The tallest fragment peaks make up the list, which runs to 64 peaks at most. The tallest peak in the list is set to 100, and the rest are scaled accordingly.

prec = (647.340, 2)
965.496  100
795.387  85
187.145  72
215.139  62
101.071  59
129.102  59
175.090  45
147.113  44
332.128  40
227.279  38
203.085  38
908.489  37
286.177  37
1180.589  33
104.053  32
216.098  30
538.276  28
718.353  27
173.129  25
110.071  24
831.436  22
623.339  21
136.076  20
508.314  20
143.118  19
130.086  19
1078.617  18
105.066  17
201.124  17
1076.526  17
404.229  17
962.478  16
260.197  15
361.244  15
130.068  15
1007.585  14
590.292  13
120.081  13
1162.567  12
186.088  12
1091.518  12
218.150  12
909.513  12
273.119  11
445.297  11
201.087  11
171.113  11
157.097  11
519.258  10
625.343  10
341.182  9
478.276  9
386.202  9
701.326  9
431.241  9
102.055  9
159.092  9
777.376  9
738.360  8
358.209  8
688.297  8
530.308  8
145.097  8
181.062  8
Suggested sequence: ISQGLGDDFTLK, probability 0.75; alternatively LSQGLGDDFTLK, probability 0.20
Fragment annotation for the leading candidate: 101.071 (imm. Q); 120.081 (imm. F); 129.102 (y1-H2O); 130.086 (y1-NH3); 147.113 (y1); 173.129 (a2); 201.124 (b2); 260.197 (y2); 273.119 (SQG internal); 358.209 (a4); 361.244 (y3); 386.202 (b4); 508.314 (y4); 538.276 (y10-H2O^2+); 623.339 (y5); 738.360 (y6); 777.376 (y7-H2O); 795.387 (y7); 965.496 (y9); 1076.526 (y10-NH3); 1162.567 (y11-H2O); 1180.589 (y11)

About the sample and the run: The protein sample was treated with trypsin for digestion. Fragmentation was carried out by HCD.